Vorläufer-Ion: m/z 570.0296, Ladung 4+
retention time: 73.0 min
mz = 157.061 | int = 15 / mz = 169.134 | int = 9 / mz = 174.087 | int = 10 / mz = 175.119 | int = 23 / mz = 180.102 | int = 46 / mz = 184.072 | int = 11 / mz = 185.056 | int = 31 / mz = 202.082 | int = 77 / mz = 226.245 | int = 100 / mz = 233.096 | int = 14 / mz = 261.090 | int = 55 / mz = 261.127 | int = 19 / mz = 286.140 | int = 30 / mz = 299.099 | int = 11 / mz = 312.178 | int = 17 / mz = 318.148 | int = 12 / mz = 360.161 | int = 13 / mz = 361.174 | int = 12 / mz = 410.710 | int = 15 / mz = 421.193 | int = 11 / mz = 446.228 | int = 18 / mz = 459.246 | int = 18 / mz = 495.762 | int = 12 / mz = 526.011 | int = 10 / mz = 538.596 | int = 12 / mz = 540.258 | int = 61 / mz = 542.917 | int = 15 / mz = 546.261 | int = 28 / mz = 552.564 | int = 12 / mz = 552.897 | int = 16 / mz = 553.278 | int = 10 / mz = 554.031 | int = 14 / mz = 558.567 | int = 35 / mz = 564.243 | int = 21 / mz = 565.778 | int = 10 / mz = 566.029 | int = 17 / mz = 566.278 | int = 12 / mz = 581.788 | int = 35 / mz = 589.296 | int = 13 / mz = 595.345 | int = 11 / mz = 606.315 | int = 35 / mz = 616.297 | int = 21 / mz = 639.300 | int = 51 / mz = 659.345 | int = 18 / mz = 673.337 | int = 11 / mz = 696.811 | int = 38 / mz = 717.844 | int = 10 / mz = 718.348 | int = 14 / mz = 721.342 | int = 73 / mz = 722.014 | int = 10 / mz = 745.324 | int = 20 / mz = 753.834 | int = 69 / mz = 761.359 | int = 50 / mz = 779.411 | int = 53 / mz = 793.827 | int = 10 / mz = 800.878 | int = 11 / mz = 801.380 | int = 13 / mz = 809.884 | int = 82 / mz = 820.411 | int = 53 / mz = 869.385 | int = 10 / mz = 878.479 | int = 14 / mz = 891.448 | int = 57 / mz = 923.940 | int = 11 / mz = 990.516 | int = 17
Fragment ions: 717.844 (y(14)++); 761.359 (y(15)++); 809.884 (y(16)++); 540.258 (y(16)+++); 923.940 (y(18)++); 616.297 (y(18)+++); 722.014 (y(21)+++); 261.127 (b(2)); 318.148 (b(3)); 546.261 (b(5)); 659.345 (b(6)); 800.878 (y(16)-H2O++); 595.345 (b(6)-CH4SO); 554.031 (p-CH4SO++++); 565.778 (p-NH3++++); 184.072 (int(SGG-H2O)); 202.082 (int(SGG)); 286.140 (int(GLD)); 566.029 (p-NH3++++ 13C); 566.278 (p-NH3++++ 13C2); 718.348 (y(14)++ 13C); 801.380 (y(16)-H2O++ 13C)
Ranking: {"IM(+15.99)GLDLPSGGHLTHGYYTSGGK": "probable, 90%"}
Formula: C100H153N27O32S
Monoisotopic mass: 2276.0896 Da
Cleavages seen: 8 of 21
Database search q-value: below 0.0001
Neutral mass: 2276.089 Da

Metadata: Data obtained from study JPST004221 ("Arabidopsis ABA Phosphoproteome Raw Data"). Sample: Arabidopsis thaliana. Sample conditions: strain: Col-0; genotype: wild type; material: root; treatment: abscisic acid (ABA); dose: 50 µM; time: 0 min; extract: phosphopeptide enrichment (HAMMOC). Protease used: trypsin. These are HCD spectra acquired on Q Exactive.